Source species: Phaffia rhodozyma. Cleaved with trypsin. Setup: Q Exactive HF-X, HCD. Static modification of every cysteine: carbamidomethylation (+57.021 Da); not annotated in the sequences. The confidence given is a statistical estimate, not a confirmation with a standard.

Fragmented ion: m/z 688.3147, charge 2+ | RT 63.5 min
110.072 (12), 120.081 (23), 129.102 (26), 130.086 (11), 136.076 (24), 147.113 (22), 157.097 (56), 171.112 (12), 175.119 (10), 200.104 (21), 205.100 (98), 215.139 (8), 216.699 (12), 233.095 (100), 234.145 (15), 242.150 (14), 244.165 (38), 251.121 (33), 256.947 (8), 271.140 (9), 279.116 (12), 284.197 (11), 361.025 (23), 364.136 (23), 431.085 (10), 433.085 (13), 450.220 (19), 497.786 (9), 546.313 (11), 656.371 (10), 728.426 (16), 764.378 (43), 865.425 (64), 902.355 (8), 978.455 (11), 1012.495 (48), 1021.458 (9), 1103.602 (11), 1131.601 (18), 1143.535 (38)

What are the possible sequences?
{"TMMFTGGSLSESK": "secure"}

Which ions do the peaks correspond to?
120.081 is immonium F, 129.102 is y1-H2O, 130.086 is y1-NH3, 147.113 is y1, 205.100 is a2, 233.095 is b2, 234.145 is y2, 251.121 is int. MF-CO, 279.116 is int. MF, 364.136 is b3, 450.220 is y4, 764.378 is y8, 865.425 is y9, 1012.495 is y10, 1143.535 is y11